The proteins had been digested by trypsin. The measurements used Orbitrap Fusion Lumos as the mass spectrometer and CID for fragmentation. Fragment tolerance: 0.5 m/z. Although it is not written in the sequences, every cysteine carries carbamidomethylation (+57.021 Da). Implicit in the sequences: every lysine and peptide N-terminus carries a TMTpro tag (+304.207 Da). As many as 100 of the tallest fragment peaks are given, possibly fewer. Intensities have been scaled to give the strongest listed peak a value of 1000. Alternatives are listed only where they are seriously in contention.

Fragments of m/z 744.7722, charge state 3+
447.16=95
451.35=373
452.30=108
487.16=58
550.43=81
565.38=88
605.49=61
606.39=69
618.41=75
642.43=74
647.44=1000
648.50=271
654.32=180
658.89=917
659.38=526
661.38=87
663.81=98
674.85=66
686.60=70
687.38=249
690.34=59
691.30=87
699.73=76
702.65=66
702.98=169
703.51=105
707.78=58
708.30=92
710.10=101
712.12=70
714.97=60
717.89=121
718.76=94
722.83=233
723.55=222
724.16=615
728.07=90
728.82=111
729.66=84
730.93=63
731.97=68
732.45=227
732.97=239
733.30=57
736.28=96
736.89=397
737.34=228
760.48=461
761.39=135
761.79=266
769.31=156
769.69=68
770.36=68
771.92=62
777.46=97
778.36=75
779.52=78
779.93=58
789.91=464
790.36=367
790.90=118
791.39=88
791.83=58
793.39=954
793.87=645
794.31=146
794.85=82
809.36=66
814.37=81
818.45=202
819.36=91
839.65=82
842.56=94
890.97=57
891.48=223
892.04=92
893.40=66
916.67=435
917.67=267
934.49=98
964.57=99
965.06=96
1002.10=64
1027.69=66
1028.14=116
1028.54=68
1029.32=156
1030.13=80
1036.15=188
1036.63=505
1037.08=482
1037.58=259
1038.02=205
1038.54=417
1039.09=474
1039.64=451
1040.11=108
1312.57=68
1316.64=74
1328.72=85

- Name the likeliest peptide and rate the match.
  {"FSDDKDGVLPVK": "high"}

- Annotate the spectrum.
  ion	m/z
y1	451.35
y2	550.43
y3	647.44
y4	760.48
y6	916.67
y8++	732.97
y9++	789.91
y11++	890.97
b3	654.32
b4	769.31
b6	1316.64
b6++	658.89
b7++	687.38
b8++	736.89
b9++	793.39
b8-H2O++	728.07
y3 M+1	648.50
y4 M+1	761.39
y6 M+1	917.67

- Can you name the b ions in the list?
  b3, b4, b6, b7, b8 and b9.

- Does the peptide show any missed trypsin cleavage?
  1: after K5.